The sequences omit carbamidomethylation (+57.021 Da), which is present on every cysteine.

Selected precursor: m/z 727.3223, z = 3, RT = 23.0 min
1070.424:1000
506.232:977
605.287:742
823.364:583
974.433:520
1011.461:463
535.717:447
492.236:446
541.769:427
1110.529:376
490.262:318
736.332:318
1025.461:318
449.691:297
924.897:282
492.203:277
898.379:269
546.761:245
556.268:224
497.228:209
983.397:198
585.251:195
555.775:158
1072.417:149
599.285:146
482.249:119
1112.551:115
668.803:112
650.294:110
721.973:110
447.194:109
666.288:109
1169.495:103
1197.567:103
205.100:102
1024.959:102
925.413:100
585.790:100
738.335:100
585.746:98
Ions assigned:
mz,ion
490.26,y4
605.29,y5 +D
736.33,y6 +M
823.36,y7 +S
983.40,y8 +C
492.20,y8++
1070.42,y9 +S
535.72,y9++
1169.50,y10 +V
585.25,y10++
924.90,y16++
974.43,y17++ +V
1024.96,y18++ +T
447.19,b4
898.38,b8
449.69,b8++
1011.46,b9 +L
506.23,b9++
1110.53,b10 +V
1197.57,b11 +S
599.29,b11++
497.23,b9-H2O++
546.76,b10-H2O++
205.10,a2
Sequence: MTVDEHGQLVSCSMDDTVR
Estimated probability: 99%
Modified residues: only the fixed ones | Formula: C86H142N26O34S3 | Share of listed intensity explained: 75% | Bond coverage: 12 of 18

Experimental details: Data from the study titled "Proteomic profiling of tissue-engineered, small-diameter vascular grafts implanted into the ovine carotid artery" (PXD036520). Material from Ovis aries was analysed. Protein digestion was performed with trypsin. Mass spectrometer: timsTOF Pro.